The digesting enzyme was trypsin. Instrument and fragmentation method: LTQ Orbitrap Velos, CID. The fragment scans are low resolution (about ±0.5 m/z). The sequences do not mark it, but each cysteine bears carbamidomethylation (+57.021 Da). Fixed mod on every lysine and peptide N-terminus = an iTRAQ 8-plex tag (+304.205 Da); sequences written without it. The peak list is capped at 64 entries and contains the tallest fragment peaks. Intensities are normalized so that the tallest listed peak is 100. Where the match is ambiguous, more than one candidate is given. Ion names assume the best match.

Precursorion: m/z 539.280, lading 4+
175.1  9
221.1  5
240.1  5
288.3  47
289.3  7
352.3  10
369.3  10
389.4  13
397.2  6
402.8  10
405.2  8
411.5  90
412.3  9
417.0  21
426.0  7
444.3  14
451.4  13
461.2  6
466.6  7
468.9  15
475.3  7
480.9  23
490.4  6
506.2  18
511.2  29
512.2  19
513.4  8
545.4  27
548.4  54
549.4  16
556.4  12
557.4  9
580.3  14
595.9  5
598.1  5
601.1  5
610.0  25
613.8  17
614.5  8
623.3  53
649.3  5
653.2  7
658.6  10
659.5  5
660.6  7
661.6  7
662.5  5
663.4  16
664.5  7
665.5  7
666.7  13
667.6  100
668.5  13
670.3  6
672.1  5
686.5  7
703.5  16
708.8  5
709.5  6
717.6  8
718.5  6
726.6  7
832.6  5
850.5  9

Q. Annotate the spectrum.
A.
175.1  y1+ +R
288.3  y2+ +L
411.5  y6++
468.9  y7++ +D
598.1  y9++ +EE
726.6  y11++ +EQ
461.2  b1+ +R
703.5  b3+ +LE
352.3  b3++
832.6  b4+ +E
480.9  b5++ +Q
545.4  b6++ +E
610.0  b7++ +E
667.6  b8++ +D
580.3  b11+++ +TFR
623.3  b12+++ +E
686.5  b3-NH3+
417.0  b4++ or y3+
556.4  b2-H2O+ or y4-NH3+

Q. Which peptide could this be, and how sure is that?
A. RLEEQEEDTFRELR - confident, 99%